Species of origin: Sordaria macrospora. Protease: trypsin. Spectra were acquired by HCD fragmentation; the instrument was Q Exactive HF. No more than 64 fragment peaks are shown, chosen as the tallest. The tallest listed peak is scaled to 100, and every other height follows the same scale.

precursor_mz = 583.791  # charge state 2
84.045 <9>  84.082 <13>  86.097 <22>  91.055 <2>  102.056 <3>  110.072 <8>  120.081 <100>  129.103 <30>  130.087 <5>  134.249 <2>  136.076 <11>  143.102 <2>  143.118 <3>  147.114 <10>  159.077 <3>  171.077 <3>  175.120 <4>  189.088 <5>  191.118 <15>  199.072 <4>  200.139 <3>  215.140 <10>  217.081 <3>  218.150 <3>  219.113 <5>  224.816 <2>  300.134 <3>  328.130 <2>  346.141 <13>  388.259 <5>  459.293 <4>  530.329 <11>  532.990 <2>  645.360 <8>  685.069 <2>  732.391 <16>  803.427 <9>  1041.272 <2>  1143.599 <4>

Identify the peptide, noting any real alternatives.
ESFASN(+0.98)AAGLAK
Match confidence: 99%

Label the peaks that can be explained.
  120.081 imm(F)
  129.103 y1-H2O
  86.097 imm(L/I)
  732.391 y8
  191.118 internal FA-CO
  346.141 b3-H2O
  84.082 imm(K-NH3)
  530.329 y6
  147.114 y1
  803.427 y9
  84.045 imm(E-H2O)
  645.360 y7
  130.087 y1-NH3
  388.259 y4
  219.113 internal FA
  189.088 a2
  199.072 b2-H2O
  459.293 y5
  217.081 b2
  218.150 y2
  159.077 internal AS
  102.056 a1
  200.139 y2-H2O